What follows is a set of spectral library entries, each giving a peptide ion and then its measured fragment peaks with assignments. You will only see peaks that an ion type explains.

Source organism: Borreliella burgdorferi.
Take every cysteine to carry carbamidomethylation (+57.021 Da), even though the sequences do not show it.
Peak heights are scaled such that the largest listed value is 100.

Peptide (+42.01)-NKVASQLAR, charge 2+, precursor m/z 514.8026
84.045 4 immonium Q-NH3
84.081 8 immonium K-NH3
86.097 17 immonium L/I
87.056 6 immonium N
101.071 36 immonium Q
112.087 9 immonium R-NH3
158.093 12 y1-NH3
175.119 37 y1
229.130 9 y2-NH3
246.156 4 y2
278.664 4 y5-H2O 2+
556.321 24 y5-H2O
574.332 36 y5
744.437 100 y7
Conf.: 90%

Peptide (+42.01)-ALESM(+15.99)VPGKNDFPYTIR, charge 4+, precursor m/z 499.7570
120.081 16 immonium F
136.076 18 immonium Y
175.119 20 y1
271.177 8 y2-NH3
288.204 7 y2
325.188 25 y5 2+
389.252 19 y3
552.315 28 y4
649.368 100 y5
654.343 6 y11 2+
796.437 13 y6
911.459 9 y7
Conf.: 90%